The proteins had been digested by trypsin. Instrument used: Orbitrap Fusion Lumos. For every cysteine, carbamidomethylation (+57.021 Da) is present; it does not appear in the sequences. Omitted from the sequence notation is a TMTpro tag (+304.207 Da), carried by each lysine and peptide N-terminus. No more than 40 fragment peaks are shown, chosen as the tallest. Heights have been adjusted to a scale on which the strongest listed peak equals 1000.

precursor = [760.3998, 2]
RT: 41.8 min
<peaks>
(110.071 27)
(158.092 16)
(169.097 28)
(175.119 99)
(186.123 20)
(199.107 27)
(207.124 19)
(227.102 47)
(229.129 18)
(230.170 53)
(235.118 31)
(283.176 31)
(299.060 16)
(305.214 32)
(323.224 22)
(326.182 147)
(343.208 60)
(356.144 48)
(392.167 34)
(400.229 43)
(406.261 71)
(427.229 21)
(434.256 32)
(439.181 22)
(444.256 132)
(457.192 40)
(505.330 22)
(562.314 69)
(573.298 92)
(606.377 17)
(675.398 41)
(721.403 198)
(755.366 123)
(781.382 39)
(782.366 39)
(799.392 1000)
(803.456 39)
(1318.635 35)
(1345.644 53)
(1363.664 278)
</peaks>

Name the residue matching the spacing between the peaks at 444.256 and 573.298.
The gap comes to 129.042. The residue that fits is glutamate (E), residue mass 129.043.

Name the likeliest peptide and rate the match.
TVTDPEETPAR, 99%

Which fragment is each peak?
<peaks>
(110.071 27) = none
(158.092 16) = y1-NH3+
(169.097 28) = internal PA
(175.119 99) = y1+
(186.123 20) = none
(199.107 27) = internal TP
(207.124 19) = none
(227.102 47) = internal PE
(229.129 18) = y2-NH3+
(230.170 53) = none
(235.118 31) = none
(283.176 31) = none
(299.060 16) = none
(305.214 32) = intact tag
(323.224 22) = none
(326.182 147) = y3-NH3+
(343.208 60) = y3+
(356.144 48) = internal PEE
(392.167 34) = none
(400.229 43) = none
(406.261 71) = b1+
(427.229 21) = y4-NH3+
(434.256 32) = none
(439.181 22) = none
(444.256 132) = y4+
(457.192 40) = internal PEET
(505.330 22) = b2+
(562.314 69) = none
(573.298 92) = y5+
(606.377 17) = b3+
(675.398 41) = none
(721.403 198) = b4+
(755.366 123) = none
(781.382 39) = y7-H2O+
(782.366 39) = y7-NH3+
(799.392 1000) = y7+
(803.456 39) = none
(1318.635 35) = none
(1345.644 53) = none
(1363.664 278) = none
</peaks>

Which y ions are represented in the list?
y1, y3, y4, y5 and y7.